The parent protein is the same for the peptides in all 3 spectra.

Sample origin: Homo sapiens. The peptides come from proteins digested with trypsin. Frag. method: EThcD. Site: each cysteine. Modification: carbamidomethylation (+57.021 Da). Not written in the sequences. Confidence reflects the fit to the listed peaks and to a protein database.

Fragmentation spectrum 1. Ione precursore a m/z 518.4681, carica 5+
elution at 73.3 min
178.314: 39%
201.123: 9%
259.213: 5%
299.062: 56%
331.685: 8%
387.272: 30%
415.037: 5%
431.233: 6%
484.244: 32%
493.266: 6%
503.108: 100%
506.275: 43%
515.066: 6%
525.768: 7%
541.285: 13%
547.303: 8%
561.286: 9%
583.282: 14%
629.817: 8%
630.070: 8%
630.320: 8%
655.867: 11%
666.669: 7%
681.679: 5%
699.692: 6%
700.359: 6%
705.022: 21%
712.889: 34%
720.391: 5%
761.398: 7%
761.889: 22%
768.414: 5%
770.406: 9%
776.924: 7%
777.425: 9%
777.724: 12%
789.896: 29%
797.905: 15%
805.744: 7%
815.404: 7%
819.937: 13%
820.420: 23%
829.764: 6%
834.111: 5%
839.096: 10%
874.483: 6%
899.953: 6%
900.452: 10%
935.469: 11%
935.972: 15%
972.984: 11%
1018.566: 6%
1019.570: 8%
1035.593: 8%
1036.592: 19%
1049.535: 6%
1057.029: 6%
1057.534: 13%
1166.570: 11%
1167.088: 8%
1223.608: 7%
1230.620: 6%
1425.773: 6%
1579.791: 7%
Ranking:
1) KLQCVDLHVISNDVCAQVHPQK: almost certain, 99%
Assigned peaks:
201.123  int(IS)
259.213  c2
387.272  c3
484.244  y8++
493.266  z4
506.275  c8++
515.066  prec-NH3^5
525.768  z9++
541.285  b14+++
547.303  c4
583.282  z10++
655.867  c11++
666.669  c17+++
681.679  z18+++
699.692  c18+++
712.889  c12++
720.391  z6
761.398  c6
761.889  b13++
770.406  c13++
777.724  c20+++
789.896  z14++
797.905  y14++
815.404  z21+++
819.937  c14++
820.420  c21+++
874.483  c7
899.953  c15++
900.452  c15++ iso1
935.469  c16++
935.972  c16++ iso1
1166.570  z10+H
1230.620  y21++
1579.791  z14+H

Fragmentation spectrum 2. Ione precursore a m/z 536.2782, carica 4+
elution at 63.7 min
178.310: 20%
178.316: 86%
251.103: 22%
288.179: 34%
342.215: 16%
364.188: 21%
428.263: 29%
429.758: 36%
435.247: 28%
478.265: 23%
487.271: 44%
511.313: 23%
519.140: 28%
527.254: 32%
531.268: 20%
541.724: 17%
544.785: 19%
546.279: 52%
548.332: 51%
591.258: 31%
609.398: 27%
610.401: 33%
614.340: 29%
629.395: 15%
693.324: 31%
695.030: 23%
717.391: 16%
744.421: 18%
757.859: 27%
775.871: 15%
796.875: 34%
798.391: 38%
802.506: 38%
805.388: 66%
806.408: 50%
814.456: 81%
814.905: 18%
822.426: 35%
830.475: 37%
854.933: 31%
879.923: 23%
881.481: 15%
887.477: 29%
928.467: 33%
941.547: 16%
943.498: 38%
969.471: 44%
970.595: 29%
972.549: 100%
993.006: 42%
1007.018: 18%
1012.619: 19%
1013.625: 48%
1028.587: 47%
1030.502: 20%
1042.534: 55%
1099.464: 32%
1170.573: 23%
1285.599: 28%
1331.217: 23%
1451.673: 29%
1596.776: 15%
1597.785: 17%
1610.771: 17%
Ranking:
1) NRFLRPGDDSSHDLMLLR: almost certain, 99%
Assigned peaks:
288.179  c2
429.758  c7++
435.247  c3
487.271  c8++
544.785  c9++
548.332  c4
629.395  z5
744.421  z6
757.859  c13++
798.391  z14++
806.408  y14++
854.933  z15++
879.923  c15++
881.481  z7
928.467  z16++
993.006  c17++
1170.573  z10
1285.599  z11
1596.776  z14+H
1597.785  z14+H iso1
1610.771  b14

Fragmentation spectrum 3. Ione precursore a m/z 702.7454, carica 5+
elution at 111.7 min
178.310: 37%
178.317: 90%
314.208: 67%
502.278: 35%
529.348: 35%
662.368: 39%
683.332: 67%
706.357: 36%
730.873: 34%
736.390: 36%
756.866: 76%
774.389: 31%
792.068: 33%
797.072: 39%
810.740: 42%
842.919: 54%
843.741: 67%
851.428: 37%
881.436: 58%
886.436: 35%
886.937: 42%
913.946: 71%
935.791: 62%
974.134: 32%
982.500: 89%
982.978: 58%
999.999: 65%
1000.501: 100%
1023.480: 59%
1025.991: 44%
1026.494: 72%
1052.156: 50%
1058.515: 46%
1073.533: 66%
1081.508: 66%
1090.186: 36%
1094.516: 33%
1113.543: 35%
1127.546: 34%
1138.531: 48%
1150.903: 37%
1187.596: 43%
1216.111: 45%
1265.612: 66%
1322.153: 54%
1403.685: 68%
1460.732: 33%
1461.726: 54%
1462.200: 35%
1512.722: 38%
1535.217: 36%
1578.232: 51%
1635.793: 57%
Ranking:
1) HSLFHPEDTGQVFQVSHSFPHPLYDM(+15.99)SLLK: almost certain, 98%
Assigned peaks:
314.208  int(SLL)
502.278  c4
683.332  c12++
706.357  z6
730.873  z12++
736.390  c6
756.866  c13++
774.389  z13++
797.072  y20+++
810.740  z21+++
842.919  z14++
843.741  c22+++
881.436  c23+++
886.436  z15++
886.937  z15++ iso1
913.946  c16++
935.791  c24+++
974.134  c25+++
982.500  z8
999.999  z17++
1000.501  z17++ iso1
1025.991  c18++
1026.494  c18++ iso1
1052.156  c27+++
1073.533  z18++
1081.508  c9
1127.546  c29+++
1138.531  c10
1460.732  z12
1461.726  z12 iso1
1512.722  c13

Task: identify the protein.
Prostate-specific antigen (KLK3, P07288).

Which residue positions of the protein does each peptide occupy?
HSLFHPEDTGQVFQVSHSFPHPLYDMSLLK (78-107), NRFLRPGDDSSHDLMLLR (108-125), KLQCVDLHVISNDVCAQVHPQK (170-191).

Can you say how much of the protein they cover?
27%, that is 70 of 261 residues.